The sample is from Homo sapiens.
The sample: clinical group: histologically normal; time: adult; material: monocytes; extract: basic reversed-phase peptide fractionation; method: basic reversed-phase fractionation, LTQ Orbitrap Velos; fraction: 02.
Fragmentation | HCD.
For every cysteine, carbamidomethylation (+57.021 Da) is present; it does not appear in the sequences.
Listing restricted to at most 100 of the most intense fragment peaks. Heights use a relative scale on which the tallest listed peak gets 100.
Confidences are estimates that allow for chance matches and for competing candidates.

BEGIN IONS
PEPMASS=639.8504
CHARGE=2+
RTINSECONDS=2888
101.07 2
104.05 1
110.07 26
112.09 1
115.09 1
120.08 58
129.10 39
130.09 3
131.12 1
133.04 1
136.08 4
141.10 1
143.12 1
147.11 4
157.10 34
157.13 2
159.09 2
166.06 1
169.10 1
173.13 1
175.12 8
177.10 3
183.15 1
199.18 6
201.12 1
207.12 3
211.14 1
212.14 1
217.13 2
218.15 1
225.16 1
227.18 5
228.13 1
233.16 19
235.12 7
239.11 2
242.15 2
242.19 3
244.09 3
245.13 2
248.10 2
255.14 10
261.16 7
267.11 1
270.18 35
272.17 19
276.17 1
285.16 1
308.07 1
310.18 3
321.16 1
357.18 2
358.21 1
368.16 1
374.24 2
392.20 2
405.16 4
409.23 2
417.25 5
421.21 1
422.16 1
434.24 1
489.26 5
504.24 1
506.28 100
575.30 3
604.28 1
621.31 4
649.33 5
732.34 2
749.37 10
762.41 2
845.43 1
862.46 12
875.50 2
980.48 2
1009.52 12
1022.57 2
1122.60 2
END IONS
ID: [+43.0058]-LLFLQDPHPR - 0.99
PTMs: carbamylation on the N-terminus
Monoisotopic mass: 1277.6881 Da
Precursor neutral mass: 1277.686 Da
What each peak is: y1+ 175.12; y2+ 272.17; y3+ 409.23; y4+ 506.28; y5+ 621.31; y6+ 749.37; y7+ 862.46; y8+ 1009.52; y9+ 1122.60; b1+ 157.10; b2+ 270.18; b3+ 417.25; y2-NH3+ 255.14; y3-NH3+ 392.20; y4-NH3+ 489.26; y5-NH3+ 604.28; y6-NH3+ 732.34; y7-NH3+ 845.43; a1+ 129.10; a2+ 242.19; PH-CO internal 207.12; LF-CO internal 233.16; PH internal 235.12; LQ internal 242.15; QD internal 244.09; LF internal 261.16; LQD internal 357.18; LFL internal 374.24; FLQD internal 504.24; Imm-Q 101.07; Imm-H 110.07; Imm-R-NH3 112.09; Imm-F 120.08